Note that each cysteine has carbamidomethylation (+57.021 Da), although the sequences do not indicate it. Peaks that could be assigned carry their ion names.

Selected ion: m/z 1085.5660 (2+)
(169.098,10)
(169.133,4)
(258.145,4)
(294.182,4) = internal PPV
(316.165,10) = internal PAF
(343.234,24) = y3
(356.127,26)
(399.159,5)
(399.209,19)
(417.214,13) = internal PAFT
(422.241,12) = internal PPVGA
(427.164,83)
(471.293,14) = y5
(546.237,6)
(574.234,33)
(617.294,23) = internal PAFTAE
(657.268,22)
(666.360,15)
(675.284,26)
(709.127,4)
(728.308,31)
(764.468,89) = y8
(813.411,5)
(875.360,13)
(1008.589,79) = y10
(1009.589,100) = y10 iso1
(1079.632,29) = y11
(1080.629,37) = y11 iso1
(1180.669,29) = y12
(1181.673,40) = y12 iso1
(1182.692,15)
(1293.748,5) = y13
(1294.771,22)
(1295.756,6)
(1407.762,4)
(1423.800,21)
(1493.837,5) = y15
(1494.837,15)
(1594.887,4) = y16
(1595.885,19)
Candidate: EMPAFTAELTAPFPPVGAPVK
Reliability: highly likely
Next best: none
Elemental formula: C102H156N22O28S
Monoisotopic mass: 2169.1180 Da
Mass error: -0.3 ppm
Explained intensity: 56%
Bond coverage: 9 of 20
Protein: Collagen alpha-1(VIII) chain (COL8A1, P27658)
Position in protein: 614-634
Observed mass: 2169.117 Da
Residues whose order the peaks leave open: E1-F5, A7-E8, P12-F13, P14-V16, G17-A18, P19-K21

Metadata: organism=Homo sapiens. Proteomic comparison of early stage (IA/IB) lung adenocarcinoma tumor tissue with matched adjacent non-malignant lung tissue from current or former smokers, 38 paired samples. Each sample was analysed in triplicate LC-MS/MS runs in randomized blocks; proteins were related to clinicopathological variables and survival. Sample details: material: lung tissue; clinical group: adjacent non-malignant lung tissue; method: nanoLC-MS/MS, Q Exactive Plus, data-dependent, label-free. These are HCD spectra.